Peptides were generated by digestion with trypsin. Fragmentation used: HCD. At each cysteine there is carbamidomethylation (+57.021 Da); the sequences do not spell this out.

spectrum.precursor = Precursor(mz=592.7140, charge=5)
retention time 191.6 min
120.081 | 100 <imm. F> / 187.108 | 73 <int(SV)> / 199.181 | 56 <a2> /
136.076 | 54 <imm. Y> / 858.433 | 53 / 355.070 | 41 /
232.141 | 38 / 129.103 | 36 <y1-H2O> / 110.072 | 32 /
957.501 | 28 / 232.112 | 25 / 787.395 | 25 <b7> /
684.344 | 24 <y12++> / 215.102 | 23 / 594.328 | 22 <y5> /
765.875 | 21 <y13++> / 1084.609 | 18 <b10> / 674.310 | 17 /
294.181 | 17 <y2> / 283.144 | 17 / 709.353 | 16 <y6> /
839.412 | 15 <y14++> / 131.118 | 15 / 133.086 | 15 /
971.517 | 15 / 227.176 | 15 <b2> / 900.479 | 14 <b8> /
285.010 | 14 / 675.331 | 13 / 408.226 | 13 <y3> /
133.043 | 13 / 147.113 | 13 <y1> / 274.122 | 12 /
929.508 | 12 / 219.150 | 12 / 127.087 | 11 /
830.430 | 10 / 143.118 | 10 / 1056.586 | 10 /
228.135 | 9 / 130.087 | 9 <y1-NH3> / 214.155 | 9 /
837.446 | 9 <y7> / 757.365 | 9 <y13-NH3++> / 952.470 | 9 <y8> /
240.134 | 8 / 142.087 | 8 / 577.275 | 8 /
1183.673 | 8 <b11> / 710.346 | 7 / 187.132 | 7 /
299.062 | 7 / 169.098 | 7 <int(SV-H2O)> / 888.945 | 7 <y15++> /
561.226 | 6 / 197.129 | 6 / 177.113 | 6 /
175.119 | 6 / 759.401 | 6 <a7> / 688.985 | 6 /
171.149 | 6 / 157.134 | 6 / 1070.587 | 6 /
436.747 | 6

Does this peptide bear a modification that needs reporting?
Yes. Modification entry: deamidation on N21.

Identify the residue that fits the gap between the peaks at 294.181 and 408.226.
The two peaks differ by 114.045; this matches asparagine (N), residue mass 114.043.

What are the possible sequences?
IISSDRDLLAVVFYGTEKDKN[+0.9840]SVNFK
How sure: 0.98

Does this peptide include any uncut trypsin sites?
3, C-terminal to R6, K18 and K20.

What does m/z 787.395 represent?
You are looking at b7 at m/z 787.395, which corresponds to the first 7 residues (IISSDRD), charge 1+.

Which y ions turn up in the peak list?
y1, y2, y3, y5, y6, y7, y8, y12, y13, y14 and y15.

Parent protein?
X-ray repair cross-complementing protein 6 (XRCC6, P12956), residues 75 to 100.